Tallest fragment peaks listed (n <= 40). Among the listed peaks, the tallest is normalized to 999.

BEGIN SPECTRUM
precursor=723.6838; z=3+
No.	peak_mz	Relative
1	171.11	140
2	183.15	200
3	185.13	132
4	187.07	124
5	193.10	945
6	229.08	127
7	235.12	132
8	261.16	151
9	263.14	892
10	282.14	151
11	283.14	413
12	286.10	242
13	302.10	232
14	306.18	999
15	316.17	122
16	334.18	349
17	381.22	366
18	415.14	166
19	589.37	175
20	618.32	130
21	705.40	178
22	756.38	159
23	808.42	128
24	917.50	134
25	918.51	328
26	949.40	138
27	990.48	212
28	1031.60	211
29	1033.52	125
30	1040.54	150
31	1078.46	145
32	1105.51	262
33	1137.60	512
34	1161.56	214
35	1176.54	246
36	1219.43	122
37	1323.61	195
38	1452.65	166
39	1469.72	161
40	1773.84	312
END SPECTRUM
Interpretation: (+57.02)-YLLNGVEFADSFNFNPHK
Estimated confidence: more likely than not, 70%
Other contenders: other [less likely, 30%]
Observed mass: 2168.030 Da
Explained peaks: 187.07 [int. AD], 193.10 [a1], 235.12 [int. PH], 306.18 [a2], 316.17 [b2-H2O], 334.18 [b2], 381.22 [y3], 618.32 [b5], 756.38 [y6], 990.48 [y8], 1105.51 [y9], 1161.56 [b10-H2O], 1176.54 [y10], 1323.61 [y11], 1452.65 [y12]

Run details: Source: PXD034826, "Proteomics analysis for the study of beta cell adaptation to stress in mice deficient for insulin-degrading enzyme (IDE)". This sample is of Mus musculus origin. Protein cleavage by trypsin. The instrument in this experiment was timsTOF. Peaks come from MaxQuant's processed lists, in which most multiply charged fragments are given as 1+.